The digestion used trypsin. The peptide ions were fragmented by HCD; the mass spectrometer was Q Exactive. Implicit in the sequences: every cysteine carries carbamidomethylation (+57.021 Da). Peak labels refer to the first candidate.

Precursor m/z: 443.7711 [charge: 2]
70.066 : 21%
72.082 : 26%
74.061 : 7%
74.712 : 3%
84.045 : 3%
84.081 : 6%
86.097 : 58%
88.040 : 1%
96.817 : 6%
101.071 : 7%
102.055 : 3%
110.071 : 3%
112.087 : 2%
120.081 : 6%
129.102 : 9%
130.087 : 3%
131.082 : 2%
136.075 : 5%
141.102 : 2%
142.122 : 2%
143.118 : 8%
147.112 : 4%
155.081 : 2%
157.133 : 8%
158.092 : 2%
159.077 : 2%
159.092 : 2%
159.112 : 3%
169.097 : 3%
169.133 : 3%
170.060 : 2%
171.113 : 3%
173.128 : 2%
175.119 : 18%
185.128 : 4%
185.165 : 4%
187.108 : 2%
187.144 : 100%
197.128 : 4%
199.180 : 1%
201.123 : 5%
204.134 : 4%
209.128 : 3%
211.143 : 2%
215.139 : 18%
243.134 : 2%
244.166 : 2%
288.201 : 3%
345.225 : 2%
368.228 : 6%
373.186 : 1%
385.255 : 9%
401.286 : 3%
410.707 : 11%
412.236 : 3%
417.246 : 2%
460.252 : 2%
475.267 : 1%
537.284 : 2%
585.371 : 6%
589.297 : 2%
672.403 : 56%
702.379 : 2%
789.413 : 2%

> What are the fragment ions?
175.12  y1
288.20  y2
385.26  y3
585.37  y5
672.40  y6
215.14  b2
158.09  y1-NH3
368.23  y3-NH3
197.13  b2-H2O
74.06  a1
187.14  a2
173.13  int(IS-CO)
201.12  int(IS)
211.14  int(IP)
70.07  imm(P)
86.10  imm(L/I)
112.09  imm(R-NH3)

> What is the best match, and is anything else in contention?
TISSIPLR
Confidence in the match: firm